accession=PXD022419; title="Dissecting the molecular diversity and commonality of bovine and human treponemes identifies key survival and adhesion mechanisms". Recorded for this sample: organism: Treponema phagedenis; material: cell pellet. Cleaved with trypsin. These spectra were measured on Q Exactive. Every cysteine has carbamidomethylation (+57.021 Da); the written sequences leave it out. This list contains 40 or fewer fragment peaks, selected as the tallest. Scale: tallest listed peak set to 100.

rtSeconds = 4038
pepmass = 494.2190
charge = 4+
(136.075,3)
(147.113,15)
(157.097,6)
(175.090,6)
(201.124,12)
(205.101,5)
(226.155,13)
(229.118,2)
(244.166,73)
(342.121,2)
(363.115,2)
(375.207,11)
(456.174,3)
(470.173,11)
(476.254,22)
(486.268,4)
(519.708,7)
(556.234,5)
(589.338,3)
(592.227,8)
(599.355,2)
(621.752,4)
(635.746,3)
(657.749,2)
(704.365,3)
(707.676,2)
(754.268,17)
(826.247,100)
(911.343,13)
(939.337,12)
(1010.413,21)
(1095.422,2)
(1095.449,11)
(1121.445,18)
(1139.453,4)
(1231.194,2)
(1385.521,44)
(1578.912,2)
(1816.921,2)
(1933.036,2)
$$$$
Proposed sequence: AMCPNVDLVTMDITMPK plus a calcium ion in place of two protons (+37.947 Da), site not determined
Confidence: 90%
Also possible: none
Protein: Chemotaxis protein CheY (cheY, A0A0B7GSC5) | Neutral mass: 1972.847 Da
Peak identities:
* 147.113 = y1
* 175.090 = a2
* 201.124 = internal VT
* 226.155 = y2-H2O
* 229.118 = internal DI
* 244.166 = y2
* 363.115 = b3
* 375.207 = y3
* 476.254 = y4
* 589.338 = y5
* 704.365 = y6
* 826.247 = b7
* 911.343 = a8
* 939.337 = b8
* 1121.445 = b10-H2O
* 1139.453 = b10
* 1385.521 = b12